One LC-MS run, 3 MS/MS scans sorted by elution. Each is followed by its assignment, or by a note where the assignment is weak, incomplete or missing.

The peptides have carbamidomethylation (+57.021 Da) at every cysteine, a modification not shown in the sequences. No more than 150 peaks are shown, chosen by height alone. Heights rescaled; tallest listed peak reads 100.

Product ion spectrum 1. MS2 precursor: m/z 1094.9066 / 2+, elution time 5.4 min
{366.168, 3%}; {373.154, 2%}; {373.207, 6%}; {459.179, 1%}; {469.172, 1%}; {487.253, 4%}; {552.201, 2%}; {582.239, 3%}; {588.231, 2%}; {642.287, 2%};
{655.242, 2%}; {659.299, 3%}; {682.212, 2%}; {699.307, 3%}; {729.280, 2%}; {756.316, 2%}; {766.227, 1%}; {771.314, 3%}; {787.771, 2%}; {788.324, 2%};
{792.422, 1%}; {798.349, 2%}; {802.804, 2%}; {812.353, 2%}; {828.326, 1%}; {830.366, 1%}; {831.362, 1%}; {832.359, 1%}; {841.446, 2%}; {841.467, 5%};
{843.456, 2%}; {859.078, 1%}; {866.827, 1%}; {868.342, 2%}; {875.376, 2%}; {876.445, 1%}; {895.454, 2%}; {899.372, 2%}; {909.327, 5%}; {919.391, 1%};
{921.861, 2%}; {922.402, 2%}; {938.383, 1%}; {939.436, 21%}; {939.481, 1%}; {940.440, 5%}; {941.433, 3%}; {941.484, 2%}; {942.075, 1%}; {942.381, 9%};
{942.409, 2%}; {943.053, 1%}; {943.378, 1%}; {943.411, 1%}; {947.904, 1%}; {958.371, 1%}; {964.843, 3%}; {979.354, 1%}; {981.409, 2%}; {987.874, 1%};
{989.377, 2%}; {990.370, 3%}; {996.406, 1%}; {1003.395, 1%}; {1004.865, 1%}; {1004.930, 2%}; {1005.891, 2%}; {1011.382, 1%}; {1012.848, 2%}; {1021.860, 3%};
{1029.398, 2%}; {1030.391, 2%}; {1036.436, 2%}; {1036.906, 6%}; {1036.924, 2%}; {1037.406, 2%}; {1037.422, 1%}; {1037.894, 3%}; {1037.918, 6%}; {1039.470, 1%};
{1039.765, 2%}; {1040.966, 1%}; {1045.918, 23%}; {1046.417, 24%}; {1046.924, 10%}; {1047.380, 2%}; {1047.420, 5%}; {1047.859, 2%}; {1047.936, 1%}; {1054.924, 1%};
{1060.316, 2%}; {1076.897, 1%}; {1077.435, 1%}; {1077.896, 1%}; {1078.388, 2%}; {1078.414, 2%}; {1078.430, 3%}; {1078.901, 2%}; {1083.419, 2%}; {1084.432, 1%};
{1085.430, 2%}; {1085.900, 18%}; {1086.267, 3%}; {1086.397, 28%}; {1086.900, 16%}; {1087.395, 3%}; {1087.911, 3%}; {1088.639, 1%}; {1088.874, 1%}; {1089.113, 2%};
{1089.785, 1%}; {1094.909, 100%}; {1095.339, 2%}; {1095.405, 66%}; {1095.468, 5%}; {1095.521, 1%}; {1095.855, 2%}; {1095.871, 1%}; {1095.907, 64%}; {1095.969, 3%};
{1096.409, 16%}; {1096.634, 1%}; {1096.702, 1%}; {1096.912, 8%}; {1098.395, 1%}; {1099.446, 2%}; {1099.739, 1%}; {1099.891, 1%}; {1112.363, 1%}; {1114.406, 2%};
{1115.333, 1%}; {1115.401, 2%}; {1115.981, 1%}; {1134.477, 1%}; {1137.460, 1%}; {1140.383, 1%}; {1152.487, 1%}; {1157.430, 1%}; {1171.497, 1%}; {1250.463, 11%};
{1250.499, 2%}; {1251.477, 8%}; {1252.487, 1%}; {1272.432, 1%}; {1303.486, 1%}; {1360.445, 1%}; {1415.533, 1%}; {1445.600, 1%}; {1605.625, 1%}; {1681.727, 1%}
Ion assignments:
- p^2, 1094.909
- p^2 iso1, 1095.405
- p-NH3^2, 1086.397
- p-H3PO4^2 iso1, 1046.417
- p-H3PO4^2, 1045.918
- p-H2O^2, 1085.900
- p-NH3^2 iso1, 1086.900
- p-H3PO4^2 iso2, 1046.924
- y3, 373.207
- p-H3PO4^2 iso3, 1047.420
- y17^2, 909.327
- y4, 487.253
- p-NH3^2 iso2, 1087.395
- y18-NH3^2, 964.843
- b19^2, 1021.860
- y6, 659.299
- y7-NH3, 771.314
- b9-H3PO4, 899.372
- b7-NH3, 756.316
- y8, 875.376
- b5, 588.231
- b16-H3PO4^2, 802.804
- b19-H2O^2, 1012.848
- b8-H2O, 812.353
- y19-H3PO4^2, 981.409
- b13-H3PO4, 1303.486
- b4, 459.179
- b8, 830.366
- b9-H2O, 979.354
- b8 iso1, 831.362
- y10, 1077.435
Peptide: ENQSEGKGS[Phospho]DSDSEGDNPEK
ID confidence: fair, 80%
Runners-up: ENQSEGKGSDS[Phospho]DSEGDNPEK [speculative, 15%]
The peaks do not settle the modification site.

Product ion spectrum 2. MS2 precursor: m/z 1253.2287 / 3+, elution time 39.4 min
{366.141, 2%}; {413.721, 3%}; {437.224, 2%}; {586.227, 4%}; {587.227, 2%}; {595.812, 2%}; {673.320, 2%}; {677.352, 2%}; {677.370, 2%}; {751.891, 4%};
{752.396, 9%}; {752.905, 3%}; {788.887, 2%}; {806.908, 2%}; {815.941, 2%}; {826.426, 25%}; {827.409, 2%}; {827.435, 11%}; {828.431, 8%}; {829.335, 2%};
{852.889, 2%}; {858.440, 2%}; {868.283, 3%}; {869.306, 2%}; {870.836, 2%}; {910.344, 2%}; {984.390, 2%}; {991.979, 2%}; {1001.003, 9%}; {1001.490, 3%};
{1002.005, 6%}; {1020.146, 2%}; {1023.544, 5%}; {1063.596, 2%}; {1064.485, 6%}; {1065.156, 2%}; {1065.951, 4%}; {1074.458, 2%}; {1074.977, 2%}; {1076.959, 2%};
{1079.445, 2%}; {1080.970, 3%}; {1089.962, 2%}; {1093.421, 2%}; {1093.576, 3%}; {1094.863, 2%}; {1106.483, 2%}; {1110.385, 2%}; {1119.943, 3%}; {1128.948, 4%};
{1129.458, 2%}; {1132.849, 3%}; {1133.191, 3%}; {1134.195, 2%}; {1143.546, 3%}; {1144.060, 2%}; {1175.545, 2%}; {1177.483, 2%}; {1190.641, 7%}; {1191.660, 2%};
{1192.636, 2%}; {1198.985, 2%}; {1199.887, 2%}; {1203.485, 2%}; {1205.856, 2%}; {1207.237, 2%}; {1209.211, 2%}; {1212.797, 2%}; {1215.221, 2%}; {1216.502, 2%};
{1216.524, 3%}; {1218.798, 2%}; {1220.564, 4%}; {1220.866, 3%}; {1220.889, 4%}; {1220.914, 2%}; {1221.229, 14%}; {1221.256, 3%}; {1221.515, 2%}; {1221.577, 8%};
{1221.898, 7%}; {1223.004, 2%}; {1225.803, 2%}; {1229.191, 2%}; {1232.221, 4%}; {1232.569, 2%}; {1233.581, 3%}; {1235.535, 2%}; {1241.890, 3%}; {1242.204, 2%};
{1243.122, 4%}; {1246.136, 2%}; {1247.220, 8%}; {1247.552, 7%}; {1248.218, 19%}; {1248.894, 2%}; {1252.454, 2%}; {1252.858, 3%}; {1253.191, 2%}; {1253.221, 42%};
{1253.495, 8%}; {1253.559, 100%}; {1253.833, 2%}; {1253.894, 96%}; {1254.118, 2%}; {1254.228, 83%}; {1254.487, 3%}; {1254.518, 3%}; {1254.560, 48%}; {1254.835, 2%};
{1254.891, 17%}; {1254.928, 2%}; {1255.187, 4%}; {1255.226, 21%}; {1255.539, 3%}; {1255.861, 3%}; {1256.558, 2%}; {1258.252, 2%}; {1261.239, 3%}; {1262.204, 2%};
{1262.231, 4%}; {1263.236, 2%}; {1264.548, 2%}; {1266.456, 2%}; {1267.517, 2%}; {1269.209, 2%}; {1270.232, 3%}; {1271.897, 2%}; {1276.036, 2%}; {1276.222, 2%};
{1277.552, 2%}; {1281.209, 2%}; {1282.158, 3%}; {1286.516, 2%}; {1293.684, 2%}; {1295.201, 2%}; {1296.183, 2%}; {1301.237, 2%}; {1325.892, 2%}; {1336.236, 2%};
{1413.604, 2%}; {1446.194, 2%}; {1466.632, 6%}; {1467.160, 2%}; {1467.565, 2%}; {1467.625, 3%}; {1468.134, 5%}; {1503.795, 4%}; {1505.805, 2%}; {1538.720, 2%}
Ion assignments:
- p^3 iso1, 1253.559
- p^3 iso2, 1253.894
- p^3 iso3, 1254.228
- p^3, 1253.221
- y8, 826.426
- p-H3PO4^3 iso2, 1221.229
- y8 iso1, 827.435
- y20^2, 1001.003
- p-H2O^3, 1247.220
- y8 iso2, 828.431
- y12, 1190.641
- p-H2O^3 iso1, 1247.552
- b28^2, 1466.632
- p-H3PO4^3 iso1, 1220.889
- y15^2, 751.891
- b6-H3PO4, 586.227
- p-H3PO4^3, 1220.564
- b21-NH3^2, 1119.943
- y11, 1093.576
- b8, 868.283
- y25-H2O^2, 1233.581
- y8^2, 413.721
- y23^2, 1143.546
- y16^2, 815.941
- b24-H3PO4^2, 1235.535
- b16-NH3^2, 870.836
- b6-H3PO4 iso1, 587.227
- y12^2, 595.812
- y20-H2O^2, 991.979
- b21-H3PO4^2, 1079.445
- b10, 1093.421
- y16-H2O^2, 806.908
Peptide: M[Oxidation]SQPGS[Phospho]PSPKT[Phospho]PTPSTPGDTQPNTPAPVPPAEDGIK
ID confidence: speculative, 20%
Runners-up: M[Oxidation]SQPGS[Phospho]PSPKTPT[Phospho]PSTPGDTQPNTPAPVPPAEDGIK [speculative, 15%]; M[Oxidation]SQPGSPS[Phospho]PKT[Phospho]PTPSTPGDTQPNTPAPVPPAEDGIK [speculative, 5%]; M[Oxidation]SQPGS[Phospho]PS[Phospho]PKTPTPSTPGDTQPNTPAPVPPAEDGIK [speculative, 5%]
The peaks do not settle the modification site.

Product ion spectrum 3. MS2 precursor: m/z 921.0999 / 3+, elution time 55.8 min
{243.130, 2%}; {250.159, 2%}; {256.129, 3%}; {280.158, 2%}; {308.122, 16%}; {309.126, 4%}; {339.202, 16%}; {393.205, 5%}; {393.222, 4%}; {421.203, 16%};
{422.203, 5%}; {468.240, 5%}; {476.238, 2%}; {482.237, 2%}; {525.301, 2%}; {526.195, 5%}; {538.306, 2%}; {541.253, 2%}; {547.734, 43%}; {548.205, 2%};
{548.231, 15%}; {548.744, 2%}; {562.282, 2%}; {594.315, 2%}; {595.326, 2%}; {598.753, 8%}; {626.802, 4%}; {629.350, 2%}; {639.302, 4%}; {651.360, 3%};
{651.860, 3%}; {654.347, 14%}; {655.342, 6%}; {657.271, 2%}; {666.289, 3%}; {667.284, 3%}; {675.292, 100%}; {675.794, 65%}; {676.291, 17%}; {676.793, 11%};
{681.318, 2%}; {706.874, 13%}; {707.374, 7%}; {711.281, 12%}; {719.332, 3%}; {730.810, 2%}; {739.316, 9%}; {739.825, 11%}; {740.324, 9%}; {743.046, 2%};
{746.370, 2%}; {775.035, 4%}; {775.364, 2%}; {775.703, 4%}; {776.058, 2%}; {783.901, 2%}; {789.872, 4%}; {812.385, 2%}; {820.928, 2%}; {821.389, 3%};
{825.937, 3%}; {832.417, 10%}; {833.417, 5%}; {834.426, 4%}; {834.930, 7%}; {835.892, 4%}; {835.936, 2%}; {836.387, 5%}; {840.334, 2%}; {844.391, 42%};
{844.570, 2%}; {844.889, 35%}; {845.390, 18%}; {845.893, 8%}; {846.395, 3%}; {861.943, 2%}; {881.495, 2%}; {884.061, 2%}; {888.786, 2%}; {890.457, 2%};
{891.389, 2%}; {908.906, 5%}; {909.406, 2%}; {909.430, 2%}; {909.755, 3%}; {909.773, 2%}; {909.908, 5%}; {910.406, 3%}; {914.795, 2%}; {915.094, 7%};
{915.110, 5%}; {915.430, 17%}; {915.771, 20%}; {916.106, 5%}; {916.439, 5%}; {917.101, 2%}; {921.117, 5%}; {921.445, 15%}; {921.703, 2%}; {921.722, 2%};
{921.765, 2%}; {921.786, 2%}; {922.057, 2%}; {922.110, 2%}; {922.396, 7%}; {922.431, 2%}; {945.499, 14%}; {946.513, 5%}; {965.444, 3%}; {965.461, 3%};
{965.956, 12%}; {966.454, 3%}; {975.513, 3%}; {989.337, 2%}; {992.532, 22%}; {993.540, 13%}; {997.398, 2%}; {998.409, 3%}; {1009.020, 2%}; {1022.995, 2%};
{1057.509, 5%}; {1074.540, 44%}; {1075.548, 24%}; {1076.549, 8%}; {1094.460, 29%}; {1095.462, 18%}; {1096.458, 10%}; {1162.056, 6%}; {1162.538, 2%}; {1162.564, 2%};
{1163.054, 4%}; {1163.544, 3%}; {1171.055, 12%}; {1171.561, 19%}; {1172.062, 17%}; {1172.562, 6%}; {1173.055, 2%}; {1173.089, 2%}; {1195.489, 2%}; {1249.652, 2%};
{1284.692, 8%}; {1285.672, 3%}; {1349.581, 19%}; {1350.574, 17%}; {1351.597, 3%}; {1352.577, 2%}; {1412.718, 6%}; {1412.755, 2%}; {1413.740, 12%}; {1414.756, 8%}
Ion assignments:
- y13^2, 675.292
- y13^2 iso1, 675.794
- b10, 1074.540
- y10^2, 547.734
- y16^2, 844.391
- y16^2 iso1, 844.889
- y10, 1094.460
- b10 iso1, 1075.548
- p-NH3^3 iso1, 915.771
- y13, 1349.581
- y22^2 iso1, 1171.561
- y16^2 iso2, 845.390
- y10 iso1, 1095.462
- y22^2 iso2, 1172.062
- y13^2 iso2, 676.291
- p-NH3^3, 915.430
- y13 iso1, 1350.574
- b4, 421.203
- int(PLQ), 339.202
- b3, 308.122
- y10^2 iso1, 548.231
- b9, 945.499
- int(PSNILE), 654.347
- y6, 711.281
- y22^2, 1171.055
- y13^2 iso3, 676.793
- b8, 832.417
- y10 iso2, 1096.458
- y14^2, 739.316
- b10 iso2, 1076.549
- b12, 1284.692
- y16^2 iso3, 845.893
- y22^2 iso3, 1172.562
- y22-H2O^2, 1162.056
- y17^2, 908.906
- y16-NH3^2 iso1, 836.387
- int(EPLQ), 468.240
- b10-NH3, 1057.509
- p-NH3^3 iso3, 916.439
- p-NH3^3 iso2, 916.106
- b4 iso1, 422.203
- y4, 526.195
- b8 iso1, 833.417
- p-H2O^3, 915.110
- y16-NH3^2, 835.892
- b8 iso2, 834.426
- b3 iso1, 309.126
- y18^2, 965.461
- int(PGT), 256.129
- y13-H2O^2, 666.289
- b7, 719.332
- y22-NH3^2, 1162.538
- y11, 1195.489
- b13, 1412.755
- int(PSNIL), 525.301
- y9, 997.398
- y14-NH3^2, 730.810
- y17^2 iso1, 909.406
- y22-H2O^2 iso1, 1162.564
Peptide: SGYIPSNILEPLQPGTPGTQGQS[Phospho]PSR
ID confidence: fair, 75%
Runners-up: SGYIPSNILEPLQPGTPGTQGQSPS[Phospho]R [speculative, 20%]
The peaks do not settle the modification site.

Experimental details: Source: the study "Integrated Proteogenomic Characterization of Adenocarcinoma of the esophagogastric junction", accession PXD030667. Derived from Homo sapiens. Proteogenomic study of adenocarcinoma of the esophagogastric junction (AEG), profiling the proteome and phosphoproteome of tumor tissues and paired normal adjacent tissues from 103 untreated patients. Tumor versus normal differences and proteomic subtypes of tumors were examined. Proteolytic enzyme: trypsin. Note that the instrument was autoflex.